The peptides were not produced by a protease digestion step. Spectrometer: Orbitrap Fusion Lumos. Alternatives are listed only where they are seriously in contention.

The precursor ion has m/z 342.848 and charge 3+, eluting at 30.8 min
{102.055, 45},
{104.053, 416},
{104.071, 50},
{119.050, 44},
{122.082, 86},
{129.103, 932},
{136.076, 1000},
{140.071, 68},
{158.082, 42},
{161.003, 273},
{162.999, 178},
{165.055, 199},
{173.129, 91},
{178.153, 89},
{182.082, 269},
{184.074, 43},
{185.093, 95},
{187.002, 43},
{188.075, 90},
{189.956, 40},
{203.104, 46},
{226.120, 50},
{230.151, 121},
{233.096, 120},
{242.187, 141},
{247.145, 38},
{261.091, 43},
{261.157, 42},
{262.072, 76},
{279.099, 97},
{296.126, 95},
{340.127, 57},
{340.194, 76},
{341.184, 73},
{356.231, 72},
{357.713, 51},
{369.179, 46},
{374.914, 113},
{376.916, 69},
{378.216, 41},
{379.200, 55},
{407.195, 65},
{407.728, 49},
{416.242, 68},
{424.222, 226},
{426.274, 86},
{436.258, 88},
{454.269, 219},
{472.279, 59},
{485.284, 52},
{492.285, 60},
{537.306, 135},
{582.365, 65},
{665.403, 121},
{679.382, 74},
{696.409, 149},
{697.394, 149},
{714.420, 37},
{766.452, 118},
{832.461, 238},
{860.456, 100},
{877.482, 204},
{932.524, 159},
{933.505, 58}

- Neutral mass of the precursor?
  That works out to 1025.522 Da: (m/z − 1.00728) × 3.

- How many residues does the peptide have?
  The peptide has 8 residues.

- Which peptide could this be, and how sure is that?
  METKIKNY (99%)

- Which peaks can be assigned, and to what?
    136.08 immonium Y
  104.05 immonium M
  182.08 y1
  424.22 y3
  877.48 y7-H2O
  537.31 y4
  665.40 y5
  233.10 a2
  766.45 y6
  279.10 y2-NH3
  296.13 y2
  356.23 IKN internal
  407.20 y3-NH3
  472.28 ETKI internal
  102.06 immonium E
  261.09 b2